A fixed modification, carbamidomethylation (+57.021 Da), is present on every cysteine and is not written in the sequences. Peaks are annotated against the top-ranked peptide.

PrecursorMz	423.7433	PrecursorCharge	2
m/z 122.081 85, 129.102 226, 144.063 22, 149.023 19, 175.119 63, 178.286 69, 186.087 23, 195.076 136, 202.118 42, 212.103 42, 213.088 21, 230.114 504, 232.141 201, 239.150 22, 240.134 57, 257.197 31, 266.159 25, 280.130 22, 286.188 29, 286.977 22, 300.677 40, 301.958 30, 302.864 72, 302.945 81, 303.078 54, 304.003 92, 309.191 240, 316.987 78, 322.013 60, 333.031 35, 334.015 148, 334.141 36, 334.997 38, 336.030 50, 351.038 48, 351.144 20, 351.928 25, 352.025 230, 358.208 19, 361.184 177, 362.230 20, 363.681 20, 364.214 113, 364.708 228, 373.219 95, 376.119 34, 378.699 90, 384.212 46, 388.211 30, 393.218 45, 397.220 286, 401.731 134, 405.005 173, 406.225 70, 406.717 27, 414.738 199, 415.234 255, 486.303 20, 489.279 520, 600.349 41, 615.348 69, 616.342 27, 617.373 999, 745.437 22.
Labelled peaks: y5 at 617.373, y4 at 489.279, b2 at 230.114, parent-17^2+ at 415.234, y5^2+ at 309.191, y6-17^2+ at 364.708, y2 at 232.141, parent-18^2+ at 414.738, y3 at 361.184, y6-18^2+ at 364.214, y6^2+ at 373.219, b5 at 615.348, y1 at 175.119, a2 at 202.118, b2-18 at 212.103, y5-17 at 600.349, y5-17^2+ at 300.677, int KK at 257.197, y6 at 745.437, b2-17 at 213.088, b4 at 486.303, b3 at 358.208
Rank 1: TQKKEGR, probability 99%
Mods: none | Calculated mass: 845.4719 Da | Matched intensity: 58% | Taxon: Mus musculus | Observed mass: 845.472 Da

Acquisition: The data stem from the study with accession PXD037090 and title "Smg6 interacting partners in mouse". The sample was prepared from Mus musculus. Sample conditions: material: chromatoid body from testis; genotype: control (Smg6 floxed, Ngn3-Cre negative); extract: DDX4 immunoprecipitation (chromatoid body isolation). The protease here was trypsin. The instrument was LTQ Orbitrap Elite, and the fragmentation method was HCD.